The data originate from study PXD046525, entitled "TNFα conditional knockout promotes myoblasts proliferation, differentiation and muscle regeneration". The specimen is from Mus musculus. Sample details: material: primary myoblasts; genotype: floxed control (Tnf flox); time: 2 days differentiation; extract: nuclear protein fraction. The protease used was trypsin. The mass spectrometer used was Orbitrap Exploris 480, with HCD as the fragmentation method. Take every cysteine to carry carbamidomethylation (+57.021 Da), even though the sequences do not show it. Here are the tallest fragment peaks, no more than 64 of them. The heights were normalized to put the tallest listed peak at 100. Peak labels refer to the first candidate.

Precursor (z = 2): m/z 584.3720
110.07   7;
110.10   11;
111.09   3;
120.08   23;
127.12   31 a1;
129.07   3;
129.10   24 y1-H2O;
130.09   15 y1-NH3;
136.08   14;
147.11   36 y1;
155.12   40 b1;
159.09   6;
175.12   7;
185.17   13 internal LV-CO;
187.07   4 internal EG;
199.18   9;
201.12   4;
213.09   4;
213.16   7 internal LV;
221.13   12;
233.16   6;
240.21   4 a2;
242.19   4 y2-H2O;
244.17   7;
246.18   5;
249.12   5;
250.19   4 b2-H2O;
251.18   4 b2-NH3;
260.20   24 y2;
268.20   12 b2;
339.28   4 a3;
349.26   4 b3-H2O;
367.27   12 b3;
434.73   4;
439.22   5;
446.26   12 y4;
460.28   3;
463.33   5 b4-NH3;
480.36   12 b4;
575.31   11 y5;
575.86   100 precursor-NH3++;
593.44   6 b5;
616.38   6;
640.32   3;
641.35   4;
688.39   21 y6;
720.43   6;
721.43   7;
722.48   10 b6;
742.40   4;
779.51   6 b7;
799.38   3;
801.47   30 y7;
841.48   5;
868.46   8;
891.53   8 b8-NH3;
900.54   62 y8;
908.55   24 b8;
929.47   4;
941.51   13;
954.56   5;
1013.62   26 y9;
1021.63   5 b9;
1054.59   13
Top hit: (+26.02)-KLVILEGELK
Probability: 90%
Modified residues: an acetaldehyde adduct on the N-terminus | Theoretical neutral mass: 1166.7275 Da | From protein: Tropomyosin alpha-4 chain (Tpm4, Q6IRU2) | Taxon: Mus musculus | Precursor neutral mass: 1166.729 Da | Order not shown by the fragments: none